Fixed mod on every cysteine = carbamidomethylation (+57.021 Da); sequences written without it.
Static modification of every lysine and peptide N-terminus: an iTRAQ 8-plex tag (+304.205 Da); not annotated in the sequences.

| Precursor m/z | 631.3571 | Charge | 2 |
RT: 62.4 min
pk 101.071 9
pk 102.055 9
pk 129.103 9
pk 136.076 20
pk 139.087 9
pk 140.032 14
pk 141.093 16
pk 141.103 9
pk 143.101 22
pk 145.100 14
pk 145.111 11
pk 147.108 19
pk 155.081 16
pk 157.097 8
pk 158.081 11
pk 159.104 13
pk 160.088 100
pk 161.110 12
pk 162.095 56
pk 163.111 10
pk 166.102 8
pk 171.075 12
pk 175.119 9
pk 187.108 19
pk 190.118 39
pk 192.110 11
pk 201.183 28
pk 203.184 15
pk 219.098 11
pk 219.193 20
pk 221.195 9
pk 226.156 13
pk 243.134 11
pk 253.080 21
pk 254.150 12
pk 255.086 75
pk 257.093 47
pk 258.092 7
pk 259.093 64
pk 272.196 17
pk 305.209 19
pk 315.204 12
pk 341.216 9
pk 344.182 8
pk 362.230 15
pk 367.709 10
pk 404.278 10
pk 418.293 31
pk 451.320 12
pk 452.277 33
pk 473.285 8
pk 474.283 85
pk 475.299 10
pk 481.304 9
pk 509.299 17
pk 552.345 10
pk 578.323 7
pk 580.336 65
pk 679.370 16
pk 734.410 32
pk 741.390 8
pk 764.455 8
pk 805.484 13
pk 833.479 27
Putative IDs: {"FQPGVLEAP": "fair, 65%"}
Fragment assignments: 101.071: Q immonium, 102.055: E immonium, 187.108: y2, 305.209: tag ion, 452.277: b1, 552.345: a2, 580.336: b2, 734.410: b4, 805.484: a5, 833.479: b5

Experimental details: The material is from Homo sapiens. Protease used: trypsin. The instrument in this experiment was Q Exactive.